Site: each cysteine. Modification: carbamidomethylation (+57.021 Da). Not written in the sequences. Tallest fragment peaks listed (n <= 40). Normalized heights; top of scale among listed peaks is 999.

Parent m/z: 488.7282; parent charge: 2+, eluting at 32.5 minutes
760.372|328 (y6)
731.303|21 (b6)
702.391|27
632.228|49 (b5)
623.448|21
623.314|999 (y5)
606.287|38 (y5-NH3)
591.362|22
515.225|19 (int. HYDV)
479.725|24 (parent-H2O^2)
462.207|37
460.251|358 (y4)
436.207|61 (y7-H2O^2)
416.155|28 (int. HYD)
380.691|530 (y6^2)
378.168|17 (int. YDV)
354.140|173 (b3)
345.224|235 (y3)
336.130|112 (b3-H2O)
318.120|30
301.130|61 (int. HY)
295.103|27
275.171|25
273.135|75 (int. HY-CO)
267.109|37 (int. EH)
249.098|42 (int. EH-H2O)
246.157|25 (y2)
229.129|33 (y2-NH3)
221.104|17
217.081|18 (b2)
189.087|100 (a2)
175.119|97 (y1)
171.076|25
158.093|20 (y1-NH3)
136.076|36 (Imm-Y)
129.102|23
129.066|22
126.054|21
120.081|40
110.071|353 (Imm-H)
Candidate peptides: {"SEHYDVAR": "99%"}
Elemental formula: C41H61N13O15; Monoisotopic mass: 975.4410 Da; Precursor mass error: +0.9 ppm; Bond coverage: 6 of 7; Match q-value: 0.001; Neutral mass: 975.442 Da; Specificity: one end was not made by the enzyme

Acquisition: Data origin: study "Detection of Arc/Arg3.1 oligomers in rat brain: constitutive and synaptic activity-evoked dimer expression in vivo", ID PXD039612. Source organism: Rattus norvegicus. The protease used was trypsin. Tandem mass spectra were obtained on Orbitrap Exploris 480 by means of HCD fragmentation.